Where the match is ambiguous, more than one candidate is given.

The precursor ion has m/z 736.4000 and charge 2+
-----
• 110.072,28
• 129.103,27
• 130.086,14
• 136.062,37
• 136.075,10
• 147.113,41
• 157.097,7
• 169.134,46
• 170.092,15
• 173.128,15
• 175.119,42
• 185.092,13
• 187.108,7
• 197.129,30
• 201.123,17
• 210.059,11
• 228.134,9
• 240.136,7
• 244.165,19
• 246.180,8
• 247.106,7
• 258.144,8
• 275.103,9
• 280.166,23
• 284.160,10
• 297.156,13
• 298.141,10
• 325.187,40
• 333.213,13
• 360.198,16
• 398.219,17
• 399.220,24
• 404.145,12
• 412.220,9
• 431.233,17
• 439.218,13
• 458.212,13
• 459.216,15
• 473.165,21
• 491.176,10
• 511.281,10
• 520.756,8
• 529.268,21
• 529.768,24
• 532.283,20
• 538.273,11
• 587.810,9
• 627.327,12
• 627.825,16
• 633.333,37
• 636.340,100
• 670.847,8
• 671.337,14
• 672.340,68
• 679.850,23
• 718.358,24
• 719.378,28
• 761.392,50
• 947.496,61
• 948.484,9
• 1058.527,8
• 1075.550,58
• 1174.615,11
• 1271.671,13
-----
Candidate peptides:
* ISPVQK(cm)QTTAGQR - 75%
Peaks accounted for:
175.119: y1 +R
360.198: y3 +GQ
431.233: y4 +A
532.283: y5 +T
633.333: y6 +T
761.392: y7 +Q
947.496: y8 +K(cm)
1075.550: y9 +Q
538.273: y9++
1174.615: y10 +V
587.810: y10++
1271.671: y11 +P
636.340: y11++
679.850: y12++ +S
201.123: b2 +IS
1058.527: y9-NH3
529.268: y9-H2O++
529.768: y9-NH3++
627.327: y11-H2O++
627.825: y11-NH3++
670.847: y12-H2O++
671.337: y12-NH3++
280.166: b3-H2O
173.128: a2
157.097: internal SP-CO
169.134: internal PV-CO
185.092: internal SP
197.129: internal PV
228.134: internal VQ
284.160: internal SPV
325.187: internal PVQ
412.220: internal SPVQ

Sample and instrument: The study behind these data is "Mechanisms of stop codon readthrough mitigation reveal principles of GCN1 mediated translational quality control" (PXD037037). Species listed for the study: Caenorhabditis elegans and Homo sapiens. Proteins were proteolysed with trypsin. Acquisition details: instrument Q Exactive HF, fragmentation HCD.